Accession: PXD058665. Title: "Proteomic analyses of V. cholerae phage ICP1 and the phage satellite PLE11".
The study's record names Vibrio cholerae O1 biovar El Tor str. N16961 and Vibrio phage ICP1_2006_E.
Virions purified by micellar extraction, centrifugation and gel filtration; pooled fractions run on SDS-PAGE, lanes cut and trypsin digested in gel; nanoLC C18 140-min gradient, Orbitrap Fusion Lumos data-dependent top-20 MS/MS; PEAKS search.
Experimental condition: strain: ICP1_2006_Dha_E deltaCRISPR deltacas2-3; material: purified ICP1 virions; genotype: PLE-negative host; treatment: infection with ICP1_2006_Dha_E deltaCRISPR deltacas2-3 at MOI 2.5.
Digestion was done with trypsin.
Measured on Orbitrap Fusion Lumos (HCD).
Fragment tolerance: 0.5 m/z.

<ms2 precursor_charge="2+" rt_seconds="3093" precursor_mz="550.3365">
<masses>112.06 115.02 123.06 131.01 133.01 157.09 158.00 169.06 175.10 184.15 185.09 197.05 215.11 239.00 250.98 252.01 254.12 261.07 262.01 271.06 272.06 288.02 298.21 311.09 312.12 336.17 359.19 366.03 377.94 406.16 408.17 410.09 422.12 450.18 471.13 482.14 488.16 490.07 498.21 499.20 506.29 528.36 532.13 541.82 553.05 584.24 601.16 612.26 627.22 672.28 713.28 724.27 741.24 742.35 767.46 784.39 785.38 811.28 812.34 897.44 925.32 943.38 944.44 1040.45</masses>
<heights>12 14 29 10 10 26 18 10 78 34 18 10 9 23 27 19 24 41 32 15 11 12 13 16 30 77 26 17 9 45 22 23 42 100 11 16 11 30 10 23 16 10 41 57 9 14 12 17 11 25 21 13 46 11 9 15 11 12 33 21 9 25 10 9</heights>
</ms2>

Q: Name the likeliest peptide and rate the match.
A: RTQIIEALR, 99%

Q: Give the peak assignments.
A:
157.09: y1-H2O
175.10: y1
271.06: y2-NH3
288.02: y2
359.19: y3
422.12: y7++
471.13: y4-NH3 or a4
482.14: b4-NH3
488.16: y4
499.20: b4
584.24: y5-NH3 or a5
601.16: y5
612.26: b5
724.27: b6-NH3
741.24: b6
742.35: b6 M+1
812.34: b7
925.32: b8
943.38: y8
944.44: y8 M+1

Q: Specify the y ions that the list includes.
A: y1, y2, y3, y4, y5, y7 and y8.

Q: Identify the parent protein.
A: GGDEF family protein (VC_A0080, Q9KN85, Vibrio cholerae), residues 345 to 353.

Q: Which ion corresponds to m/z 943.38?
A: Ion: y8. m/z: 943.38. Corresponds to the last 8 residues (TQIIEALR), charge 1+.

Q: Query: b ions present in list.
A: b4, b5, b6, b7 and b8.